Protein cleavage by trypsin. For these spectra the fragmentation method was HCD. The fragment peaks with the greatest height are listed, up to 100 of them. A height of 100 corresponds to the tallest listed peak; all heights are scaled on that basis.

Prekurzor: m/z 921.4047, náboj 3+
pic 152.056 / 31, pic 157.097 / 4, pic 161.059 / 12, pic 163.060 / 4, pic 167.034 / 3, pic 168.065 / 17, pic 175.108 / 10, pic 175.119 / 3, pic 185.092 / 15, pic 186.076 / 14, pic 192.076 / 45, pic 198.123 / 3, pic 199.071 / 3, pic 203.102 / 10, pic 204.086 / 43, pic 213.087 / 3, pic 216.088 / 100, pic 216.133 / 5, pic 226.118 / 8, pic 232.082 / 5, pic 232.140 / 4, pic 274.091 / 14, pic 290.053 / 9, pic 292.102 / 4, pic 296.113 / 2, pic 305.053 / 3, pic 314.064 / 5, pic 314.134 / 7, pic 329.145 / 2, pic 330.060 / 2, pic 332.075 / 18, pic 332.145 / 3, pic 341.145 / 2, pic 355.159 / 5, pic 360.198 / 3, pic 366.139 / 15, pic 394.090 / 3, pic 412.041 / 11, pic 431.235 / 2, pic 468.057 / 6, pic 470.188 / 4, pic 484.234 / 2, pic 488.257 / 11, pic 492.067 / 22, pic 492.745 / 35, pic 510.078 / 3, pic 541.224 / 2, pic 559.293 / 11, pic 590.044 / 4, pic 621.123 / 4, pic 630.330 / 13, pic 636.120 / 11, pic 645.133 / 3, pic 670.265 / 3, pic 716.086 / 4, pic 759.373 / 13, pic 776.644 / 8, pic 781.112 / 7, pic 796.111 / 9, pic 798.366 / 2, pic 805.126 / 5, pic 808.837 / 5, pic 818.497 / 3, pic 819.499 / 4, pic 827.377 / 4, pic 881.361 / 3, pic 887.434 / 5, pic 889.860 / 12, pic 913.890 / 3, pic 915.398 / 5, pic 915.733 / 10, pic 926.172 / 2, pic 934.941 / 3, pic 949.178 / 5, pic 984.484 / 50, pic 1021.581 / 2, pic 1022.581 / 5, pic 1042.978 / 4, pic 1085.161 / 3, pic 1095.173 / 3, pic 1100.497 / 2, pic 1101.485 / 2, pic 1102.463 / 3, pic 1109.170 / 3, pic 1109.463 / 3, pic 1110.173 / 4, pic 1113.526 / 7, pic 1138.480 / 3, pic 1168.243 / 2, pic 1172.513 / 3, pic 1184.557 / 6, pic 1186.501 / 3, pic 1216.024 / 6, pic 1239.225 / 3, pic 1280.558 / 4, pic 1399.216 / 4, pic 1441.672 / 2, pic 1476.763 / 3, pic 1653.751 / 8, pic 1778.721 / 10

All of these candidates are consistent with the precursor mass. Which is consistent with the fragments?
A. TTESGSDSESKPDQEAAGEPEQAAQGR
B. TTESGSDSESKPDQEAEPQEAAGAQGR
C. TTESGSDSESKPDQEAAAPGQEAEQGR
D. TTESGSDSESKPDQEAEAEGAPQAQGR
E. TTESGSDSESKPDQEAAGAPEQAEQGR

B
Matched b and y ions: 20 for A, 28 for B, 17 for C, 24 for D and 17 for E.

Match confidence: firm, 99%
Ions assigned: a2 (175.108), y1 (175.119), b2-H2O (185.092), b2 (203.102), y2 (232.140), b3-H2O (314.134), int QEA (329.145), b3 (332.145), int PDQ (341.145), int EPQ (355.159), y3 (360.198), y4 (431.235), int PDQE (470.188), y10-NH3^2+ (484.234), y5 (488.257), y10^2+ (492.745), int PDQEA (541.224), y6 (559.293), y7 (630.330), int PDQEAE (670.265), y8 (759.373), y16^2+ (827.377), y9 (887.434), b17^2+ (889.860), precursor-H2O^3+ (915.398), precursor-NH3^3+ (915.733), y18^2+ (934.941), y10 (984.484), y20^2+ (1042.978), y21^2+ (1100.497), b21^2+ (1102.463), b11 (1109.463), y11 (1113.526), y23^2+ (1172.513), y12 (1184.557), y24^2+ (1216.024), y25^2+ (1280.558), y14 (1441.672), y16 (1653.751), b17 (1778.721)